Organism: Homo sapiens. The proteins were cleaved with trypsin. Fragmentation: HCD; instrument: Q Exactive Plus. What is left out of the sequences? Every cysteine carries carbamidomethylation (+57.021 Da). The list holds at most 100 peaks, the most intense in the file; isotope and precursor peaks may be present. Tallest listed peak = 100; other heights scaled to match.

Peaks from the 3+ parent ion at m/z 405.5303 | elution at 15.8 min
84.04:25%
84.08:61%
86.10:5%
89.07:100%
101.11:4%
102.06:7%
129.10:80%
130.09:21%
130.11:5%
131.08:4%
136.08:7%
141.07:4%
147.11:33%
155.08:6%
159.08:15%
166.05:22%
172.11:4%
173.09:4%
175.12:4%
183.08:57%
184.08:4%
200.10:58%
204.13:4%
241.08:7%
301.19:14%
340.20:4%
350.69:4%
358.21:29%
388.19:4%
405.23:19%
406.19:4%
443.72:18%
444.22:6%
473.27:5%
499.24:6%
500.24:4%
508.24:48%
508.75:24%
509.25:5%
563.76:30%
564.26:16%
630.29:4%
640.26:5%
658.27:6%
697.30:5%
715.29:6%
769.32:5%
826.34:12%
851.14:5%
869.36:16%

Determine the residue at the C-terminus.
It is lysine (K).

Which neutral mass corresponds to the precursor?
Neutral mass: 1213.569 Da; formula: (m/z − 1.00728) × 3.

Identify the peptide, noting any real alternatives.
AQEADRGEGPGK
Match probability: 99%

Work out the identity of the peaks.
147.11 → y1
204.13 → y2
301.19 → y3
358.21 → y4
350.69 → y7²⁺
443.72 → y9²⁺
508.24 → y10²⁺
200.10 → b2
129.10 → y1-H2O
130.09 → y1-NH3
340.20 → y4-H2O
499.24 → y10-H2O²⁺
563.76 → y11-NH3²⁺
183.08 → b2-NH3
172.11 → a2
155.08 → int GP
84.04 → immonium E-H2O
84.08 → immonium K-NH3
101.11 → immonium K
102.06 → immonium E
130.11 → y1-H2O+i
184.08 → b2-NH3+i
444.22 → y9²⁺+i
508.75 → y10²⁺+i
509.25 → y10²⁺+2i
564.26 → y11-NH3²⁺+i

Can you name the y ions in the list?
y1, y2, y3, y4, y7, y9 and y10.

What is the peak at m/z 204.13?
What appears at m/z 204.13 is y2, namely the last 2 residues (GK), charge 1+.

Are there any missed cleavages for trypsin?
1 missed, following R6.